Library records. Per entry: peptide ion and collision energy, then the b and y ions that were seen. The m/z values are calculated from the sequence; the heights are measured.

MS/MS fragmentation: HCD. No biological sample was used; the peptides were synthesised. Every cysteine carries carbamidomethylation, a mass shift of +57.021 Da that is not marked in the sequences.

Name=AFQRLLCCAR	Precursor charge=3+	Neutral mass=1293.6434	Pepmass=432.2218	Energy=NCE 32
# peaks
Mz 175.119 Int 79 = y1
Mz 203.597 Int 2 = y3++
Mz 219.113 Int 41 = b2
Mz 246.156 Int 31 = y2
Mz 252.140 Int 19 = b4++
Mz 283.612 Int 9 = y4++
Mz 308.682 Int 4 = b5++
Mz 340.154 Int 4 = y5++
Mz 347.171 Int 3 = b3
Mz 406.187 Int 96 = y3
Mz 474.747 Int 135 = y7++
Mz 503.272 Int 47 = b4
Mz 538.776 Int 999 = y8++
Mz 566.217 Int 219 = y4
Mz 612.310 Int 361 = y9++
Mz 616.357 Int 37 = b5
Mz 679.301 Int 79 = y5
Mz 729.441 Int 13 = b6
Mz 792.385 Int 66 = y6
Mz 1049.502 Int 3 = b8
END

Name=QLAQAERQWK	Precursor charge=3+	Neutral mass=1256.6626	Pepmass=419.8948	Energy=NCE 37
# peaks
Mz 147.113 Int 809 = y1
Mz 242.150 Int 30 = b2
Mz 309.180 Int 75 = y4++
Mz 313.187 Int 78 = b3
Mz 333.192 Int 236 = y2
Mz 373.701 Int 61 = y5++
Mz 399.217 Int 31 = b7++
Mz 409.219 Int 383 = y6++
Mz 441.246 Int 40 = b4
Mz 461.251 Int 60 = y3
Mz 463.246 Int 20 = b8++
Mz 473.249 Int 306 = y7++
Mz 508.767 Int 313 = y8++
Mz 556.286 Int 240 = b9++
Mz 617.352 Int 244 = y4
Mz 746.394 Int 322 = y5
Mz 797.426 Int 41 = b7
Mz 817.432 Int 999 = y6
Mz 945.490 Int 105 = y7
Mz 1016.527 Int 45 = y8
END

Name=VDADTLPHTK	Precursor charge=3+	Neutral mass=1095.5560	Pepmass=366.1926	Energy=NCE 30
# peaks
Mz 147.113 Int 72 = y1
Mz 215.103 Int 165 = b2
Mz 241.640 Int 60 = y4++
Mz 248.160 Int 161 = y2
Mz 286.140 Int 13 = b3
Mz 385.219 Int 207 = y3
Mz 401.167 Int 31 = b4
Mz 406.219 Int 14 = y7++
Mz 482.272 Int 999 = y4
Mz 502.214 Int 12 = b5
Mz 595.356 Int 112 = y5
Mz 696.404 Int 167 = y6
Mz 811.431 Int 221 = y7
Mz 882.468 Int 12 = y8
END

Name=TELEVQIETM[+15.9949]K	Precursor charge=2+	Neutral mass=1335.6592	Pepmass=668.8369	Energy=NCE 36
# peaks
Mz 147.113 Int 56 = y1
Mz 231.098 Int 999 = b2
Mz 294.148 Int 119 = y2
Mz 319.165 Int 9 = y5++
Mz 344.182 Int 189 = b3
Mz 395.196 Int 199 = y3
Mz 432.728 Int 14 = y7++
Mz 473.224 Int 86 = b4
Mz 524.238 Int 144 = y4
Mz 572.293 Int 24 = b5
Mz 637.323 Int 186 = y5
Mz 700.351 Int 23 = b6
Mz 765.381 Int 108 = y6
Mz 813.435 Int 9 = b7
Mz 864.450 Int 144 = y7
Mz 993.492 Int 89 = y8
Mz 1106.576 Int 67 = y9
END

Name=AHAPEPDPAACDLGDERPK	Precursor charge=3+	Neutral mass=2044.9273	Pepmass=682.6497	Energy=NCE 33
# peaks
Mz 147.113 Int 32 = y1
Mz 209.103 Int 999 = b2
Mz 244.166 Int 79 = y2
Mz 265.158 Int 18 = y4++
Mz 280.140 Int 885 = b3
Mz 351.182 Int 29 = y6++
Mz 400.267 Int 97 = y3
Mz 407.725 Int 55 = y7++
Mz 408.188 Int 223 = b8++
Mz 443.706 Int 108 = b9++
Mz 465.238 Int 16 = y8++
Mz 479.225 Int 50 = b10++
Mz 506.236 Int 177 = b5
Mz 529.309 Int 535 = y4
Mz 545.253 Int 84 = y9++
Mz 580.772 Int 69 = y10++
Mz 603.289 Int 17 = b6
Mz 616.290 Int 36 = y11++
Mz 644.336 Int 111 = y5
Mz 664.817 Int 619 = y12++
Mz 701.358 Int 519 = y6
Mz 718.315 Int 434 = b7
Mz 722.330 Int 50 = y13++
Mz 770.857 Int 392 = y14++
Mz 814.442 Int 340 = y7
Mz 835.378 Int 19 = y15++
Mz 883.904 Int 158 = y16++
Mz 886.405 Int 152 = b9
Mz 919.423 Int 115 = y17++
Mz 929.469 Int 285 = y8
Mz 957.442 Int 127 = b10
Mz 1089.499 Int 314 = y9
Mz 1117.473 Int 11 = b11
Mz 1160.536 Int 240 = y10
Mz 1231.574 Int 67 = y11
Mz 1232.500 Int 87 = b12
Mz 1328.626 Int 252 = y12
Mz 1540.706 Int 69 = y14
END

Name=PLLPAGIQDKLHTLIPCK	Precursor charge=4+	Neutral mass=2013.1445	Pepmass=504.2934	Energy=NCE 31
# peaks
Mz 147.113 Int 65 = y1
Mz 211.144 Int 641 = b2
Mz 307.143 Int 130 = y2
Mz 324.228 Int 233 = b3
Mz 404.196 Int 999 = y3
Mz 421.281 Int 47 = b4
Mz 428.587 Int 42 = b12+++
Mz 434.739 Int 38 = y7++
Mz 462.270 Int 46 = b13+++
Mz 491.281 Int 22 = y8++
Mz 492.318 Int 34 = b5
Mz 508.285 Int 21 = y13+++
Mz 517.280 Int 176 = y4
Mz 531.964 Int 31 = y14+++
Mz 549.340 Int 421 = b6
Mz 555.329 Int 51 = y9++
Mz 564.315 Int 491 = y15+++
Mz 573.848 Int 33 = b11++
Mz 602.010 Int 94 = y16+++
Mz 612.842 Int 84 = y10++
Mz 630.364 Int 83 = y5
Mz 642.377 Int 24 = b12++
Mz 662.424 Int 39 = b7
Mz 676.871 Int 113 = y11++
Mz 692.901 Int 10 = b13++
Mz 731.412 Int 98 = y6
Mz 733.413 Int 36 = y12++
Mz 749.443 Int 9 = b14++
Mz 761.924 Int 126 = y13++
Mz 797.443 Int 125 = y14++
Mz 845.969 Int 100 = y15++
Mz 868.471 Int 55 = y7
Mz 934.527 Int 7 = b17++
Mz 981.555 Int 10 = y8
Mz 1109.650 Int 9 = y9
END

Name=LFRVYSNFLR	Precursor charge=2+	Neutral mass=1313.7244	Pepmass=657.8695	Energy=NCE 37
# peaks
Mz 175.119 Int 999 = y1
Mz 261.160 Int 208 = b2
Mz 288.203 Int 91 = y2
Mz 417.261 Int 267 = b3
Mz 435.271 Int 73 = y3
Mz 440.737 Int 44 = b7++
Mz 514.272 Int 35 = b8++
Mz 516.329 Int 48 = b4
Mz 527.793 Int 125 = y8++
Mz 549.314 Int 73 = y4
Mz 601.327 Int 105 = y9++
Mz 636.346 Int 320 = y5
Mz 679.393 Int 54 = b5
Mz 766.425 Int 96 = b6
Mz 799.410 Int 674 = y6
Mz 880.468 Int 651 = b7
Mz 898.478 Int 717 = y7
Mz 1027.536 Int 366 = b8
Mz 1140.620 Int 136 = b9
END

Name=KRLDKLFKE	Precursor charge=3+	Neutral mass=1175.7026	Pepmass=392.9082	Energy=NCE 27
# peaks
Mz 148.060 Int 999 = y1
Mz 257.161 Int 258 = b4++
Mz 268.658 Int 233 = y4++
Mz 276.155 Int 418 = y2
Mz 285.203 Int 39 = b2
Mz 321.208 Int 406 = b5++
Mz 332.705 Int 306 = y5++
Mz 377.750 Int 434 = b6++
Mz 398.287 Int 41 = b3
Mz 423.224 Int 897 = y3
Mz 446.761 Int 24 = y7++
Mz 451.285 Int 365 = b7++
Mz 513.314 Int 806 = b4
Mz 515.332 Int 807 = b8++
Mz 536.308 Int 512 = y4
Mz 641.409 Int 311 = b5
Mz 664.403 Int 241 = y5
Mz 754.493 Int 164 = b6
Mz 901.562 Int 305 = b7
END

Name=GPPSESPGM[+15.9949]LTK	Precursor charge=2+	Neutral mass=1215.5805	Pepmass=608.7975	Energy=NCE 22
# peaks
Mz 147.113 Int 132 = y1
Mz 155.081 Int 436 = b2
Mz 248.160 Int 71 = y2
Mz 252.134 Int 102 = b3
Mz 339.166 Int 99 = b4
Mz 361.245 Int 55 = y3
Mz 468.209 Int 230 = b5
Mz 483.234 Int 34 = y9++
Mz 531.760 Int 999 = y10++
Mz 555.241 Int 154 = b6
Mz 662.354 Int 262 = y6
Mz 749.386 Int 369 = y7
Mz 878.429 Int 127 = y8
Mz 965.461 Int 111 = y9
Mz 969.435 Int 57 = b10
Mz 1062.514 Int 589 = y10
Mz 1070.482 Int 61 = b11
END

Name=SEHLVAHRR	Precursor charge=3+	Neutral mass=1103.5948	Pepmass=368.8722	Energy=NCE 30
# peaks
Mz 175.119 Int 657 = y1
Mz 217.082 Int 60 = b2
Mz 319.696 Int 505 = y5++
Mz 354.141 Int 77 = b3
Mz 376.238 Int 989 = y6++
Mz 444.767 Int 999 = y7++
Mz 509.289 Int 74 = y8++
Mz 539.316 Int 68 = y4
Mz 638.385 Int 73 = y5
END

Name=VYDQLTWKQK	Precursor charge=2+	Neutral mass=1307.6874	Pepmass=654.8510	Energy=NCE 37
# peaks
Mz 147.113 Int 272 = y1
Mz 263.139 Int 677 = b2
Mz 275.171 Int 591 = y2
Mz 378.166 Int 362 = b3
Mz 402.242 Int 21 = y6++
Mz 403.266 Int 867 = y3
Mz 506.225 Int 117 = b4
Mz 523.785 Int 143 = y8++
Mz 589.346 Int 697 = y4
Mz 605.317 Int 175 = y9++
Mz 619.309 Int 49 = b5
Mz 690.393 Int 999 = y5
Mz 803.477 Int 549 = y6
Mz 931.536 Int 200 = y7
Mz 1046.563 Int 685 = y8
Mz 1209.626 Int 150 = y9
END